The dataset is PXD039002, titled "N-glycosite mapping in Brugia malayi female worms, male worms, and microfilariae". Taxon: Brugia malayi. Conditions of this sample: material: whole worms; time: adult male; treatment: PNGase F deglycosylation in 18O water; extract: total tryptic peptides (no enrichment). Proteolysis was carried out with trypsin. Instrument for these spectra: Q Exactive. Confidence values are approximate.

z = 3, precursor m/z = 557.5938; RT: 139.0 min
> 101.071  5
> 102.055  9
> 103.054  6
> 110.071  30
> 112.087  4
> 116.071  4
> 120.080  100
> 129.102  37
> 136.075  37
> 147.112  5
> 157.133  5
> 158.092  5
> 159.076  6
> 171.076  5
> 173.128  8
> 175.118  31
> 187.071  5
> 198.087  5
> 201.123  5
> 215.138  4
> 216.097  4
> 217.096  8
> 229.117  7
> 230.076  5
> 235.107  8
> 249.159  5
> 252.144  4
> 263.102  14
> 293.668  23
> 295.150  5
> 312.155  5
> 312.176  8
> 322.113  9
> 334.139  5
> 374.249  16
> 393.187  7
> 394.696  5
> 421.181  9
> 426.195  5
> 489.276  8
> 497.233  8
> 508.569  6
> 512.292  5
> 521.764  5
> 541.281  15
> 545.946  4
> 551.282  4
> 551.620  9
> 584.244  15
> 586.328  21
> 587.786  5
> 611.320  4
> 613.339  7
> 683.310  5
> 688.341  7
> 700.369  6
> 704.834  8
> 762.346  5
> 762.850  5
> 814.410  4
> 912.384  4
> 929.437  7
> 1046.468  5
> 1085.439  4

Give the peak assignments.
175.118 (y1 +R), 374.249 (y3 +KA), 489.276 (y4 +D), 586.328 (y5 +P), 293.668 (y5^2+), 394.696 (y7^2+ +SD), 1046.468 (y9 +EE), 587.786 (y10^2+ +K), 704.834 (y12^2+ +AY), 762.346 (y13^2+ +D), 508.569 (y13^3+), 263.102 (b2 +FD), 334.139 (b3 +A), 1085.439 (b9), 158.092 (y1-17), 235.107 (a2), 159.076 (int(DA-28)), 187.071 (int(DA)), 102.055 (immonium E), 112.087 (immonium R-17), 120.080 (immonium F), 136.075 (immonium Y), 762.850 (y13^2+ 13C)

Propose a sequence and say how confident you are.
FDAYKEESDPDKAR [99%]